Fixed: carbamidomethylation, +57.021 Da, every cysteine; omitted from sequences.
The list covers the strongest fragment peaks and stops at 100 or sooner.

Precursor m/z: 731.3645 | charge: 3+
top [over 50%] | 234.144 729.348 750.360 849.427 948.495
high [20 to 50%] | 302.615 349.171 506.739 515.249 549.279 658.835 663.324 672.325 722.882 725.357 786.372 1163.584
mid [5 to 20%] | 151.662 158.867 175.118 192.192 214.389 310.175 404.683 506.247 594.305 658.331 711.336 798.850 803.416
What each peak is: {"y_2 +SK": 234.144, "y_3 +D": 349.171, "y_5 +SL": 549.279, "y_6 +N": 663.324, "y_7 +S": 750.360, "y_8 +V": 849.427, "y_9 +V": 948.495, "y_11 +SQ": 1163.584, "b_6": 729.348, "b_7 +G": 786.372, "b_9(2+) +KD": 515.249, "b_12(2+) +SQV": 672.325, "b_6-H2O": 711.336, "b_9-H2O(2+)": 506.247, "b_9-NH3(2+)": 506.739, "prec-H2O(3+)": 725.357}
Candidate peptides: {"QRDITDGKDSQVVSNSLDSK": "secure"}
Calculated mass: 2191.0717 Da
Bonds covered: 10 of 19
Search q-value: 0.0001
Protein match: Ribosomal protein S13p/S18e (ASPBRDRAFT_205622, A0A1L9UNP1)
Protein positions: 94-113
Taxon: Aspergillus brasiliensis
Observed mass: 2191.072 Da
Order not shown by the fragments: Q1-D6, K8-D9, S10-Q11, S16-L17, S19-K20

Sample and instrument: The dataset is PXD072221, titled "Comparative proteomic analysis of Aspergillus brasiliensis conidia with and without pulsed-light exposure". Biological source: Aspergillus brasiliensis CBS 101740. Sample conditions: strain: CBS 101740; material: conidia; treatment: pulsed light; dose: 1.24 J/cm2. Proteins were proteolysed with trypsin. Instrument | Q Exactive HF.